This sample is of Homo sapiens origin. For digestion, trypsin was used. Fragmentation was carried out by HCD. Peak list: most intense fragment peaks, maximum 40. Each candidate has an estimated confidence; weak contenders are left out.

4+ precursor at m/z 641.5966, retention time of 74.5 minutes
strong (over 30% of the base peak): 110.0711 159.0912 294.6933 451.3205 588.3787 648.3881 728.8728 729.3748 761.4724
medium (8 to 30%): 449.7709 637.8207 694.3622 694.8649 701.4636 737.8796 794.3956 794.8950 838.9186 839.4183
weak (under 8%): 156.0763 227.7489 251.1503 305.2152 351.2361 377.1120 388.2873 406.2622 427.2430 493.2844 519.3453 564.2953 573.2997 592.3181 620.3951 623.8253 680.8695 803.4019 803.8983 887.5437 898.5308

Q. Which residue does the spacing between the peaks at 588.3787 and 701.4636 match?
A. Observed 113.0849, residue mass 113.0841, matched to leucine or isoleucine (L/I).

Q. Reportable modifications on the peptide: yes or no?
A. Yes, this peptide carries a TMTpro tag on the N-terminus, carbamidomethylation on C7 and a TMTpro tag on K16.

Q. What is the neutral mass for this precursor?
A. It comes to 2562.357 Da, via (m/z − 1.00728) × 4.

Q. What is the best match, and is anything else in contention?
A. (tmtpro)-TLELHSC(cam)EISMAWLHK(tmtpro)
Posterior probability: 99%

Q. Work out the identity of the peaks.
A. 451.3205 [y1], 588.3787 [y2], 294.6933 [y2++], 701.4636 [y3], 351.2361 [y3++], 887.5437 [y4], 406.2622 [b1], 519.3453 [b2], 648.3881 [b3], 761.4724 [b4], 898.5308 [b5], 449.7709 [b5++], 493.2844 [b6++], 573.2997 [b7++], 637.8207 [b8++], 694.3622 [b9++], 737.8796 [b10++], 803.4019 [b11++], 838.9186 [b12++], 564.2953 [b7-H2O++], 728.8728 [b10-H2O++], 794.3956 [b11-H2O++], 620.3951 [a3], 251.1503 [int. LH], 377.1120 [int. SC(cam)E], 110.0711 [immonium H], 159.0912 [immonium W], 305.2152 [whole tag], 694.8649 [b9++ M+1], 729.3748 [b10-H2O++ M+1], 794.8950 [b11-H2O++ M+1], 803.8983 [b11++ M+1], 839.4183 [b12++ M+1]

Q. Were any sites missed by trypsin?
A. The peptide contains none.

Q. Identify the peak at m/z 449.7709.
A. Ion: b5++. m/z: 449.7709. Corresponds to the first 5 residues (TLELH), charge 2+.